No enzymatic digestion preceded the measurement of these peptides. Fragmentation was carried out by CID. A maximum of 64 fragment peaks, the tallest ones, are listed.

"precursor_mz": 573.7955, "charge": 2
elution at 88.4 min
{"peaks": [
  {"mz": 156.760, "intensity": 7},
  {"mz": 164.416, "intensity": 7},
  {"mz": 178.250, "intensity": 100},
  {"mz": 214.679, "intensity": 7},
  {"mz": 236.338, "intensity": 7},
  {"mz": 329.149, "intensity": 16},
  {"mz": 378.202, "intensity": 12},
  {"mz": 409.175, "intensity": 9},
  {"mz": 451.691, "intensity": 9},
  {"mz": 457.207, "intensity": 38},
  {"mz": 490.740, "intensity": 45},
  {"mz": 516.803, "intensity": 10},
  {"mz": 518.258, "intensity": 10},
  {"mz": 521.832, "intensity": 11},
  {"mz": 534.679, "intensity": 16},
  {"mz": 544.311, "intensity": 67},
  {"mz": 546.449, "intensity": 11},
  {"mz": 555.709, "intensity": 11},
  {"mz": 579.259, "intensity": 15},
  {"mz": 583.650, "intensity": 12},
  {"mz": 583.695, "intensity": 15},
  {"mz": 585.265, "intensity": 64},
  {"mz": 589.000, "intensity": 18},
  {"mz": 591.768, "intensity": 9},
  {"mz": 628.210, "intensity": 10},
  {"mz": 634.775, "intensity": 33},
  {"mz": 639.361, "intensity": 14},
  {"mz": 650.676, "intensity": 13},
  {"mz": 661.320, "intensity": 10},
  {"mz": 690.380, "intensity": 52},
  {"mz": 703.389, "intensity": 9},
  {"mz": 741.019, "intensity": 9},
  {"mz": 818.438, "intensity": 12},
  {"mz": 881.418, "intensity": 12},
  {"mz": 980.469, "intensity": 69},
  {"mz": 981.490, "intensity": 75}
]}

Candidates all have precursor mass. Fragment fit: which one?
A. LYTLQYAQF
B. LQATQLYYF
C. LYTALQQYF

C: LYTALQQYF.

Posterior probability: 99%
Ions assigned: y2 329.149, y3 457.207, y4 585.265, b3 378.202, b6 690.380, b7 818.438, b5-H2O 544.311